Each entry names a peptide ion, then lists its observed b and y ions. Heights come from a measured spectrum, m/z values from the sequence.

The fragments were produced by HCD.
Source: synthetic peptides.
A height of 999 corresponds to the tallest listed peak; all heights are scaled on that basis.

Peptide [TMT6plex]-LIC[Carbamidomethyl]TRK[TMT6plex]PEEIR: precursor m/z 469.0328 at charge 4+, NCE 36
m/z 175.119 (I=470)[y1] m/z 288.203 (I=979)[y2] m/z 322.174 (I=100)[y5^2] m/z 343.254 (I=310)[b1] m/z 410.930 (I=100)[b6^3] m/z 417.246 (I=110)[y3]
m/z 419.921 (I=30)[y8^3] m/z 437.263 (I=100)[b5^2] m/z 443.281 (I=10)[b7^3] m/z 456.338 (I=310)[b2] m/z 473.264 (I=20)[y9^3] m/z 486.295 (I=310)[b8^3]
m/z 500.803 (I=230)[y6^2] m/z 510.959 (I=100)[y10^3] m/z 529.309 (I=999)[b9^3] m/z 546.288 (I=80)[y4] m/z 567.004 (I=210)[b10^3] m/z 616.369 (I=110)[b3]
m/z 629.377 (I=10)[y8^2] m/z 643.341 (I=450)[y5] m/z 709.393 (I=30)[y9^2] m/z 717.417 (I=60)[b4] m/z 765.935 (I=50)[y10^2] m/z 793.460 (I=20)[b9^2]
m/z 873.518 (I=30)[b5]

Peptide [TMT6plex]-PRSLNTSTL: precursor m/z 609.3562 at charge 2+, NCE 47
m/z 132.102 (I=659)[y1] m/z 233.150 (I=739)[y2] m/z 342.224 (I=200)[b4^2] m/z 399.245 (I=999)[b5^2] m/z 449.769 (I=420)[b6^2] m/z 483.324 (I=240)[b2]
m/z 493.285 (I=220)[b7^2] m/z 570.356 (I=180)[b3] m/z 683.440 (I=300)[b4] m/z 797.483 (I=460)[b5] m/z 898.531 (I=80)[b6]

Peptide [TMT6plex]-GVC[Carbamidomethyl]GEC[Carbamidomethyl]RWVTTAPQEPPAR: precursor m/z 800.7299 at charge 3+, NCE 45
m/z 175.119 (I=559)[y1] m/z 246.156 (I=20)[y2] m/z 287.192 (I=170)[b1] m/z 343.209 (I=90)[y3] m/z 386.260 (I=160)[b2] m/z 440.262 (I=999)[y4]
m/z 524.747 (I=100)[b7^2] m/z 546.291 (I=140)[b3] m/z 569.304 (I=30)[y5] m/z 603.312 (I=130)[b4] m/z 617.787 (I=40)[b8^2] m/z 667.321 (I=30)[b9^2]
m/z 697.363 (I=20)[y6] m/z 717.845 (I=60)[b10^2] m/z 732.355 (I=260)[b5] m/z 768.368 (I=150)[b11^2] m/z 794.416 (I=180)[y7] m/z 803.887 (I=80)[b12^2]
m/z 865.453 (I=70)[y8] m/z 892.385 (I=70)[b6] m/z 916.443 (I=40)[b14^2] m/z 966.500 (I=60)[y9] m/z 1067.548 (I=130)[y10] m/z 1166.616 (I=60)[y11]

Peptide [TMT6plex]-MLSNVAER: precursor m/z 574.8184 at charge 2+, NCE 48
m/z 175.119 (I=999)[y1] m/z 304.162 (I=70)[y2] m/z 361.211 (I=519)[b1] m/z 375.199 (I=90)[y3] m/z 474.295 (I=270)[b2] m/z 561.327 (I=300)[b3]
m/z 588.310 (I=40)[y5] m/z 675.370 (I=549)[b4] m/z 774.438 (I=60)[b5] m/z 788.426 (I=40)[y7] m/z 845.475 (I=20)[b6]

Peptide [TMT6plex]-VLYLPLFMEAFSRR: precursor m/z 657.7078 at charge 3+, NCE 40
m/z 175.119 (I=390)[y1] m/z 318.682 (I=90)[y5^2] m/z 329.239 (I=240)[b1] m/z 331.220 (I=30)[y2] m/z 442.323 (I=539)[b2] m/z 448.724 (I=30)[y7^2]
m/z 522.258 (I=50)[y8^2] m/z 605.386 (I=949)[b3] m/z 627.327 (I=110)[y10^2] m/z 636.358 (I=80)[y5] m/z 683.869 (I=60)[y11^2] m/z 718.470 (I=999)[b4]
m/z 765.400 (I=110)[y6] m/z 815.523 (I=40)[b5] m/z 821.942 (I=50)[y13^2] m/z 896.441 (I=60)[y7] m/z 928.607 (I=200)[b6] m/z 1043.509 (I=60)[y8]
m/z 1253.646 (I=90)[y10]

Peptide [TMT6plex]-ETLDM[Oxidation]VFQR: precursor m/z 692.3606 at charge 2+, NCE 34
m/z 175.119 (I=460)[y1] m/z 303.178 (I=60)[y2] m/z 359.213 (I=330)[b1] m/z 450.246 (I=70)[y3] m/z 460.260 (I=140)[b2] m/z 549.314 (I=70)[y4]
m/z 573.345 (I=120)[b3] m/z 688.371 (I=999)[b4] m/z 696.350 (I=190)[y5] m/z 811.377 (I=20)[y6] m/z 835.407 (I=140)[b5] m/z 924.461 (I=10)[y7]
m/z 934.475 (I=100)[b6] m/z 1025.508 (I=30)[y8] m/z 1081.544 (I=30)[b7] m/z 1209.602 (I=20)[b8]

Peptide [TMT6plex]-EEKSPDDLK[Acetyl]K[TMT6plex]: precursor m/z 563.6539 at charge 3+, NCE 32
m/z 273.694 (I=180)[y2^2] m/z 308.679 (I=10)[b3^2] m/z 330.236 (I=80)[y3^2] m/z 352.195 (I=10)[b4^2] m/z 376.276 (I=999)[y1] m/z 387.750 (I=20)[y4^2]
m/z 400.721 (I=10)[b5^2] m/z 458.235 (I=10)[b6^2] m/z 493.790 (I=210)[y6^2] m/z 515.748 (I=50)[b7^2] m/z 537.306 (I=30)[y7^2] m/z 546.381 (I=809)[y2]
m/z 572.290 (I=30)[b8^2] m/z 616.350 (I=100)[b3] m/z 659.465 (I=150)[y3] m/z 703.382 (I=170)[b4] m/z 774.492 (I=120)[y4] m/z 889.519 (I=50)[y5]
m/z 915.462 (I=40)[b6] m/z 986.572 (I=60)[y6] m/z 1030.489 (I=70)[b7] m/z 1143.573 (I=40)[b8]

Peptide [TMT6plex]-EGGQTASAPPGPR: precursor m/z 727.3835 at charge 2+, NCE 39
m/z 175.119 (I=149)[y1] m/z 272.172 (I=149)[y2] m/z 329.193 (I=67)[y3] m/z 359.213 (I=797)[b1] m/z 416.234 (I=216)[b2] m/z 426.246 (I=175)[y4]
m/z 473.256 (I=216)[b3] m/z 523.299 (I=972)[y5] m/z 594.336 (I=230)[y6] m/z 601.314 (I=419)[b4] m/z 681.368 (I=216)[y7] m/z 702.362 (I=405)[b5]
m/z 752.405 (I=270)[y8] m/z 773.399 (I=364)[b6] m/z 853.453 (I=283)[y9] m/z 860.431 (I=959)[b7] m/z 931.468 (I=999)[b8] m/z 981.511 (I=95)[y10]
m/z 1028.521 (I=81)[b9] m/z 1038.533 (I=189)[y11] m/z 1095.554 (I=783)[y12] m/z 1182.595 (I=54)[b11]